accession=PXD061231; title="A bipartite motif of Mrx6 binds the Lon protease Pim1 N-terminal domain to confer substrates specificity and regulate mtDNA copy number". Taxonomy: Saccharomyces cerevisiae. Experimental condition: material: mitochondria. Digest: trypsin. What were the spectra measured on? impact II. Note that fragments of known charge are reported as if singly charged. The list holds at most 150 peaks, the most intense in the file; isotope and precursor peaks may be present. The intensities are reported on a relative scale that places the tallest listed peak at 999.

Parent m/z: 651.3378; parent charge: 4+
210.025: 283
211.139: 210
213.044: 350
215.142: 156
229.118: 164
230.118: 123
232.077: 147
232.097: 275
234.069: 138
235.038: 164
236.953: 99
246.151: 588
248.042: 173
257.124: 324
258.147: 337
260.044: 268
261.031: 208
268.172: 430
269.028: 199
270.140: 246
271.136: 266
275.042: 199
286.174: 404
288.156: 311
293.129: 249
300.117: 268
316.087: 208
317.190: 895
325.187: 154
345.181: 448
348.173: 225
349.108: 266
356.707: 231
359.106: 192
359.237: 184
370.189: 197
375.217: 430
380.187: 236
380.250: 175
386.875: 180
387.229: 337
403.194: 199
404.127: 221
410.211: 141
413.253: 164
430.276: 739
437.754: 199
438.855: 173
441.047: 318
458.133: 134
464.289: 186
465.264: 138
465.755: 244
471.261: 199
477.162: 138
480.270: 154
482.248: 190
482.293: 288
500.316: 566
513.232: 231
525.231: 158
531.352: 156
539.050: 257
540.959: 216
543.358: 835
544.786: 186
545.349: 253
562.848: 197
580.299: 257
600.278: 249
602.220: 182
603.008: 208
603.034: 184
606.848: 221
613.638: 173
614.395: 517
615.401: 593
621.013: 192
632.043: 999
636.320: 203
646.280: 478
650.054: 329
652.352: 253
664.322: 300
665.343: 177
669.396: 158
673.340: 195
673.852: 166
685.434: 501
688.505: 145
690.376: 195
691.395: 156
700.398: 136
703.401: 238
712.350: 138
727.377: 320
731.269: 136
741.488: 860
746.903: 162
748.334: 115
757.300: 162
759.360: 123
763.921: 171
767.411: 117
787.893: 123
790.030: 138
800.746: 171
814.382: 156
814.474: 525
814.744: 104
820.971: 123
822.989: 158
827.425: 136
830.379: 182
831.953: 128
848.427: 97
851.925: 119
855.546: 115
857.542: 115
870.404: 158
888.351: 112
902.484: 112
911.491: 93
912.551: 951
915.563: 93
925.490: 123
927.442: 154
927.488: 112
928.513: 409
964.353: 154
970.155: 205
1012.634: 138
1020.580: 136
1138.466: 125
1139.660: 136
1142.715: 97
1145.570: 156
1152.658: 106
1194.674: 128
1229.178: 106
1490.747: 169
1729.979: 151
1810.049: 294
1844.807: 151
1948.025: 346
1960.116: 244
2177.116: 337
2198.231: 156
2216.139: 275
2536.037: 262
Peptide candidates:
1. LATLTPGFTGADIANAC(cam)NEAALIAAR (strong, 90%)
Formula: C112H184N32O37S; Calculated monoisotopic mass: 2601.3221 Da; Bonds covered: 14 of 25; Protein: Mitochondrial inner membrane m-AAA protease component YTA10 (AFG3, P39925); Precursor neutral mass: 2601.322 Da; Order not shown by the fragments: L1-T3, L4-T5, P6-T9, G10-D12, I13-N15, A25-R26
Marked peaks: y2 (246.151), int(ANA) (257.124), b3 (286.174), y3 (317.190), int(TPGF) (403.194), y4-NH3 (413.253), y4 (430.276), b5-H2O (482.293), b5 (500.316), y5 (543.358), y10^2+ (544.786), y11^2+ (580.299), y6 (614.395), y13-NH3^2+ (664.322), y7 (685.434), y8 (814.474), b9 (902.484), y9-NH3 (911.491), y9 (928.513), b12 (1145.570)